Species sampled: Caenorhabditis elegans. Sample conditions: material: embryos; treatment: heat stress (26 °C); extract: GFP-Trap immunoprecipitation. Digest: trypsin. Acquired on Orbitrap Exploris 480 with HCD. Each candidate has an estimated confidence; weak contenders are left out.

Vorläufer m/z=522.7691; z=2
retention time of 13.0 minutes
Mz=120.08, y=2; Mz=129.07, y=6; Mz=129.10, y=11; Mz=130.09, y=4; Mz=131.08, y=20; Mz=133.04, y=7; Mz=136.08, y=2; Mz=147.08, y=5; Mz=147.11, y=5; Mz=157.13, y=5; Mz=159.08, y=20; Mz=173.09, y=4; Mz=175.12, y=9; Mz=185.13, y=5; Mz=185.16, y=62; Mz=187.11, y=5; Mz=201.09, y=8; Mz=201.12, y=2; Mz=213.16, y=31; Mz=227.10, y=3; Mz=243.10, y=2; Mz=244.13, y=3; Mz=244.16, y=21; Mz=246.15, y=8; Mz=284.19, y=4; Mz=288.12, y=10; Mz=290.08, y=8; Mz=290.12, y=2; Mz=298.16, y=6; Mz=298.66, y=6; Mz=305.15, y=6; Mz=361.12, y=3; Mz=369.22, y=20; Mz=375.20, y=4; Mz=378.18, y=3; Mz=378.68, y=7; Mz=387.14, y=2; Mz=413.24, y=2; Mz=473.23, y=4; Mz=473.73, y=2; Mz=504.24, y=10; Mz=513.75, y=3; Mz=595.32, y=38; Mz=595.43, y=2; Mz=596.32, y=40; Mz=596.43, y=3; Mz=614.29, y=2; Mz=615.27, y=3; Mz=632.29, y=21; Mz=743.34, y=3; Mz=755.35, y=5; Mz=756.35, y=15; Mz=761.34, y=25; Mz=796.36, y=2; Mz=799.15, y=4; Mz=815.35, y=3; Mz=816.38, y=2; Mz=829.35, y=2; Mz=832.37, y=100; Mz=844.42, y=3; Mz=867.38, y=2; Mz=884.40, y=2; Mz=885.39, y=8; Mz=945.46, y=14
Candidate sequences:
#1 VLAEQEEAR (99%)
Elemental formula: C43H73N13O17 | Theoretical neutral mass: 1043.5247 Da | Precursor mass error: -1.0 ppm | Bonds covered: 8 of 8 | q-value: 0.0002 | Neutral mass: 1043.524 Da | Stretches of unproven order: none
Fragment assignments:
- 157.13: internal LA-CO
- 173.09: internal AE-CO
- 175.12: y1
- 185.13: internal LA
- 185.16: a2
- 201.09: internal AE
- 213.16: b2
- 246.15: y2
- 284.19: b3
- 375.20: y3
- 413.24: b4
- 473.23: y8²⁺
- 504.24: y4
- 614.29: y5-H2O
- 615.27: y5-NH3
- 632.29: y5
- 761.34: y6
- 815.35: y7-NH3
- 832.37: y7
- 945.46: y8